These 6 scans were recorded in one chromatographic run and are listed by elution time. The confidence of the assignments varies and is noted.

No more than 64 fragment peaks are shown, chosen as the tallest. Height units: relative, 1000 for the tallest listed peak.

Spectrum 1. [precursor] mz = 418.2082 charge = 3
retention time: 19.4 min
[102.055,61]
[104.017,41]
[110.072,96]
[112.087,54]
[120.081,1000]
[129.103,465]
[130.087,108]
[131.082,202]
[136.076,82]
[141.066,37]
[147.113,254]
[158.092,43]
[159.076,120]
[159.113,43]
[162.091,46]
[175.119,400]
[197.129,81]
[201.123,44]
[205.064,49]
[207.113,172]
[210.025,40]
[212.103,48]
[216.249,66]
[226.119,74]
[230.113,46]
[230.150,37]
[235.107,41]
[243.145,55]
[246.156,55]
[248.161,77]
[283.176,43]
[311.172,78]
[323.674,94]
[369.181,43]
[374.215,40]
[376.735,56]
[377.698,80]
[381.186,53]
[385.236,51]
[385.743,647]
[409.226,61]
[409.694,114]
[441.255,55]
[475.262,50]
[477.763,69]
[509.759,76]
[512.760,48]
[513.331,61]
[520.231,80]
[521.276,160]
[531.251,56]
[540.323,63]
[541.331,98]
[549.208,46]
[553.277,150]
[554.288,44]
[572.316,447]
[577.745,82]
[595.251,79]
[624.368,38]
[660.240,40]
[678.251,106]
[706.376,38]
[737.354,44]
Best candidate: FSGM(+15.99)NKPTAGAR, almost certain
Explained peaks:
y1: 175.119
y2: 246.156
y4: 374.215
y5: 475.262
y6: 572.316
y10^2: 509.759
y11^2: 553.277
b2: 235.107
y1-NH3: 158.092
y10-CH4SO^2: 477.763
y11-CH4SO^2: 521.276
a2: 207.113
TAG-H2O internal: 212.103
TAG internal: 230.113
imm R-NH3: 112.087
imm F: 120.081

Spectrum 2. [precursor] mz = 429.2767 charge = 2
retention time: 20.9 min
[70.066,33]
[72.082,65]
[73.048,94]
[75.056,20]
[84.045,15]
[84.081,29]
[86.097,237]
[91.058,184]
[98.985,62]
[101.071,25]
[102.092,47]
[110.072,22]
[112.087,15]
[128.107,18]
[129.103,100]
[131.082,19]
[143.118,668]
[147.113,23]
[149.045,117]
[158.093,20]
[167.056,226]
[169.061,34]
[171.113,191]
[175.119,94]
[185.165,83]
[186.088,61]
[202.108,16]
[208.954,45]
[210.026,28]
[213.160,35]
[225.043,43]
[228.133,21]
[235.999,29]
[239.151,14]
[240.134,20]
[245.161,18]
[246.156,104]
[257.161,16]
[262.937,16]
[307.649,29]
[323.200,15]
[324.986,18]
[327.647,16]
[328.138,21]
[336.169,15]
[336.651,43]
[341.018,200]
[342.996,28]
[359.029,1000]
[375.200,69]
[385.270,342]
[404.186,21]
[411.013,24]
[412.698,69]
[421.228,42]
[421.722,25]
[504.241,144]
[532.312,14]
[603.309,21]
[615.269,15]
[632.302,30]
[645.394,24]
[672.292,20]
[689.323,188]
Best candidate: VLLEKQK, more likely than not
Explained peaks:
y1: 147.113
y4: 532.312
y5: 645.394
y5^2: 323.200
b2: 213.160
y1-H2O: 129.103
y2-H2O: 257.161
a2: 185.165
imm V: 72.082
imm E-H2O: 84.045
imm K-NH3: 84.081
imm L/I: 86.097
imm Q: 101.071

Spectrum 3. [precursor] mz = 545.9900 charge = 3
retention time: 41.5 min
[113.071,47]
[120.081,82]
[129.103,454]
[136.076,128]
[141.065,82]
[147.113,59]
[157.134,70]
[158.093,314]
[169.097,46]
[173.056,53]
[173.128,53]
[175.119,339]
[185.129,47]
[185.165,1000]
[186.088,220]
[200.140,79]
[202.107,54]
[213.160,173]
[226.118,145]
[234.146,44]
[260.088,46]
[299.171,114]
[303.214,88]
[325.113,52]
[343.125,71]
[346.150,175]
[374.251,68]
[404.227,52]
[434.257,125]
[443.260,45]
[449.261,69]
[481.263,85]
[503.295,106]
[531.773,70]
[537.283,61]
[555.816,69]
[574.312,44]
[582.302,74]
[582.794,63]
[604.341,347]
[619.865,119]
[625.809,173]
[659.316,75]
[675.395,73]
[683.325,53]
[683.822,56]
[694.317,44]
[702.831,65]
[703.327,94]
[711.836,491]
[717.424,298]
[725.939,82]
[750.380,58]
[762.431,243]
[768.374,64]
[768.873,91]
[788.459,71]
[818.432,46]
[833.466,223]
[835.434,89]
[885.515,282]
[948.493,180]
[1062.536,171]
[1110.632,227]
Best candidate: NALVKPQPAITVQTR, almost certain
Explained peaks:
y1: 175.119
y3: 404.227
y4: 503.295
y5: 604.341
y6: 717.424
y7: 788.459
y8: 885.515
y8^2: 443.260
y10: 1110.632
y10^2: 555.816
y11^2: 619.865
y13^2: 725.939
b2: 186.088
b3: 299.171
y8-H2O^2: 434.257
a2: 158.093

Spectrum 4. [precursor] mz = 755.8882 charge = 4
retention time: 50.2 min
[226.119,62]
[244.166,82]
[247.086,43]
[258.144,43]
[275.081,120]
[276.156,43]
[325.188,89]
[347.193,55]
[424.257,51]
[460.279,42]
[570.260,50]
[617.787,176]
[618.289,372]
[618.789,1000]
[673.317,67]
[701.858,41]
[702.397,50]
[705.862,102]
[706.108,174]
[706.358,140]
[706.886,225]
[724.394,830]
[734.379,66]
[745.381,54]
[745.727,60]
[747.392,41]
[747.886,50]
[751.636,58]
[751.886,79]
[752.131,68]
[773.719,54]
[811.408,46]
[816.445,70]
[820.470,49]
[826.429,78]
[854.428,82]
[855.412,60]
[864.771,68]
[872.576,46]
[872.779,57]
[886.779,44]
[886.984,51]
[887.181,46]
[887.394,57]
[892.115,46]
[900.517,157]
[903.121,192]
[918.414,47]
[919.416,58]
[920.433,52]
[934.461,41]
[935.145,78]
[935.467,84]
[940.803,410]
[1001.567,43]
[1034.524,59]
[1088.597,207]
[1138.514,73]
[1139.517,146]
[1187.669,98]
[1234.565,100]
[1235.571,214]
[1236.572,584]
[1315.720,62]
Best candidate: SILDDKDQDREDRTPLVAHNLEIAEK, highly likely
Explained peaks:
y2: 276.156
y3: 347.193
y4: 460.279
y6: 702.397
y7: 816.445
y19^3: 745.381
y21^3: 826.429
y22^3: 864.771
y23^3: 903.121
y24^3: 940.803
y24^4: 705.862
b18^2: 1034.524
b20^3: 773.719
b21^3: 811.408
b22^3: 854.428
b23^3: 892.115
y2-H2O: 258.144
y12-H2O: 1315.720
parent-NH3^4: 751.636
y24^4 iso1: 706.108
y24^4 iso2: 706.358
parent-NH3^4 iso1: 751.886
parent-NH3^4 iso2: 752.131

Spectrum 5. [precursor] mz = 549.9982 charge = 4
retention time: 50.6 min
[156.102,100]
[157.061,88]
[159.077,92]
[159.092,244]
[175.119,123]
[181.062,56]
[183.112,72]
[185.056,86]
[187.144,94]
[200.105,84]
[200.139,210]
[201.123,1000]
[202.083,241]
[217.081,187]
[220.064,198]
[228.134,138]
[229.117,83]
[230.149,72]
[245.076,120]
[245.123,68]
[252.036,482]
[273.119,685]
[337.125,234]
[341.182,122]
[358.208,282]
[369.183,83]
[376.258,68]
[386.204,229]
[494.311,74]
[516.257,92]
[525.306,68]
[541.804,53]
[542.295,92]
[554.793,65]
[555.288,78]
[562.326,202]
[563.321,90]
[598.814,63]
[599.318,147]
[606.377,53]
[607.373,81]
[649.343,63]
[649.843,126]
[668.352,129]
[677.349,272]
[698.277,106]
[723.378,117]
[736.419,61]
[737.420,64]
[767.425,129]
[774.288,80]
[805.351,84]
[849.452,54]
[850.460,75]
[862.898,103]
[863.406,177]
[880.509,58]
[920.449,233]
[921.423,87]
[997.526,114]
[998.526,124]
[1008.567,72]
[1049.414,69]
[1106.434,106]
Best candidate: DIDEDEREFQGWDGETKK, highly likely
Explained peaks:
y3: 376.258
y5: 562.326
y6: 677.349
y8: 920.449
y14^2: 862.898
b2: 229.117
a2: 201.123
imm W: 159.092
y14^2 iso1: 863.406

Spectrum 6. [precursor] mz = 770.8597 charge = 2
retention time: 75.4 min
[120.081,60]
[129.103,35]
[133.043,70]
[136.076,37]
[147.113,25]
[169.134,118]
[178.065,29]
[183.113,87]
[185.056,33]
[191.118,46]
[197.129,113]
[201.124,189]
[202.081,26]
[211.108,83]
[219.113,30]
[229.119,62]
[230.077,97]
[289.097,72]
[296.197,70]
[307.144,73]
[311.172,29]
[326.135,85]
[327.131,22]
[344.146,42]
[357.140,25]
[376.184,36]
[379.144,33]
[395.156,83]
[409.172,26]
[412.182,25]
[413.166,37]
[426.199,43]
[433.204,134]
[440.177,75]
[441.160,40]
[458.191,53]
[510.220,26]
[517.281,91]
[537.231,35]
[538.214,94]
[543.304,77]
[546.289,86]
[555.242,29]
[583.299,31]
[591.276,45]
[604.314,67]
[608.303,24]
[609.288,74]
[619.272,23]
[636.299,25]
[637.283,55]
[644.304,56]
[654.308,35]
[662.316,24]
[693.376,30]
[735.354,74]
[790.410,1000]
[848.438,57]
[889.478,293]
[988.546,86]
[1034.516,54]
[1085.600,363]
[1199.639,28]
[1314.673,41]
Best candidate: AFC(+57.02)QWIMSPIC(+57.02)K, highly likely
Explained peaks:
y1: 147.113
y2: 307.144
y4: 517.281
y5: 604.314
y6: 735.354
y7: 848.438
y8: 1034.516
b2: 219.113
b3: 379.144
y1-H2O: 129.103
a2: 191.118
imm F: 120.081
imm C(cam): 133.043

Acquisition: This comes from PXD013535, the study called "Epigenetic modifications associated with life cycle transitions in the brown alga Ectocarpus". The sample derives from Ectocarpus siliculosus. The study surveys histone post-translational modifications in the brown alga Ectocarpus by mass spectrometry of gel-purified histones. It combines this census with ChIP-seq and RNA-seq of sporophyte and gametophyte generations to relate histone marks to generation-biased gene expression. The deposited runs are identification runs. Sample conditions: strain: Ec32; material: histones from isolated nuclei; extract: acid-extracted histones, SDS-PAGE gel band, protease digest. Digestion enzyme: trypsin. MS2 spectra: HCD, acquired on Q Exactive HF-X.